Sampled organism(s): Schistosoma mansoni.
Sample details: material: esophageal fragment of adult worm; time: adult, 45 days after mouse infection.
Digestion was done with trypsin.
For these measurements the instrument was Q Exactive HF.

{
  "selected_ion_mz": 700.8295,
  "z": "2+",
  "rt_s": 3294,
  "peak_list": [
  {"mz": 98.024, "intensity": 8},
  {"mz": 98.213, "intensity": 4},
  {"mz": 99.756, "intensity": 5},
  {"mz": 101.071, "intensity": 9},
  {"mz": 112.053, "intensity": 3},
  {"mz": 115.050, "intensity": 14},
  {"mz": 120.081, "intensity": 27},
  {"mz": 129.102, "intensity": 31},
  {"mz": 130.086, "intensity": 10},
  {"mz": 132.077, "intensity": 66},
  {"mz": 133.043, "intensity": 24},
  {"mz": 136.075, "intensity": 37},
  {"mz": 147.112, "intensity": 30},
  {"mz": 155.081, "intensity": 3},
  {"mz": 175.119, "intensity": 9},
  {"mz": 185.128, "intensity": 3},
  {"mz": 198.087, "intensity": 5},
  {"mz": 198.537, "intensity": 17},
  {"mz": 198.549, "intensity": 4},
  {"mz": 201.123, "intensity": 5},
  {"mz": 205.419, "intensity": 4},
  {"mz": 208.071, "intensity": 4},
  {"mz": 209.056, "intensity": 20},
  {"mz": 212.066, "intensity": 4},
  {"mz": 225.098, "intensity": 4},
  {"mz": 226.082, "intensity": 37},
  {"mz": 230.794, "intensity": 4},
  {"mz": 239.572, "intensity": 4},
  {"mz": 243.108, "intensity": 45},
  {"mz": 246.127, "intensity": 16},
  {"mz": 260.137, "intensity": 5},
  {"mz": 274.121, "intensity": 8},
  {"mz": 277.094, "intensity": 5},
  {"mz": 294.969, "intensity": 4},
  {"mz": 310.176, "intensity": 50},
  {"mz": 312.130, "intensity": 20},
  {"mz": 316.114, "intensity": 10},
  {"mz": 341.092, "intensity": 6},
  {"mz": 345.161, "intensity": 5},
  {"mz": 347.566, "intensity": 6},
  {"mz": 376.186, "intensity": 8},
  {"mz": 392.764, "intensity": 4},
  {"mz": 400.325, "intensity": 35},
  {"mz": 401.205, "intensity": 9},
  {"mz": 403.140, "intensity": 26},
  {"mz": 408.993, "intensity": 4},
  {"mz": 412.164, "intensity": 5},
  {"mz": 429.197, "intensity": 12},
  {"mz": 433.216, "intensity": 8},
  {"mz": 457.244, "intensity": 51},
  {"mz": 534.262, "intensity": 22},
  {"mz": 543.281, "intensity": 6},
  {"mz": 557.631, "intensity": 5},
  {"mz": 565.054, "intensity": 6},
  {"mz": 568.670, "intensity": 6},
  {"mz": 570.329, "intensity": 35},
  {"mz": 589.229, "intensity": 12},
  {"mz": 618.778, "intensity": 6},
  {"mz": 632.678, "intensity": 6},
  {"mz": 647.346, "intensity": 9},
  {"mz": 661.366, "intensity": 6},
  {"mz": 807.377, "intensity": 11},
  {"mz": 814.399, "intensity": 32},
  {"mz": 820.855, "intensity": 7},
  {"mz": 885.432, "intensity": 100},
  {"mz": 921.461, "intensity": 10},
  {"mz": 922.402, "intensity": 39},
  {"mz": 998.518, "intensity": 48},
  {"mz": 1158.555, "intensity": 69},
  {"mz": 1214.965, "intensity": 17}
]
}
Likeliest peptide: NQC(cam)LAEDIFYK
Reliability: near certain, 99%
PTMs: carbamidomethylation on C3 | Monoisotopic mass: 1399.6442 Da | Precursor error: +0.2 ppm | Cleavages seen: 8 of 10 | Protein: B41 domain-containing protein (A0A3Q0KHF0) | Location: 1122-1132 | Observed mass: 1399.644 Da | Residues whose order the peaks leave open: N1-Q2, E6-D7
Fragment ions:
* 885.432 = y7
* 1158.555 = y9
* 457.244 = y3
* 310.176 = y2
* 998.518 = y8
* 243.108 = b2
* 226.082 = b2-17
* 136.075 = imm. Y
* 570.329 = y4
* 814.399 = y6
* 129.102 = y1-18
* 147.112 = y1
* 120.081 = imm. F
* 403.140 = b3
* 133.043 = imm. C(cam)
* 246.127 = internal C(cam)L-28
* 429.197 = internal LAED
* 316.114 = internal AED
* 130.086 = y1-17
* 101.071 = imm. Q
* 376.186 = internal DIF
* 274.121 = internal C(cam)L
* 345.161 = internal C(cam)LA
* 225.098 = b2-18
* 185.128 = internal LA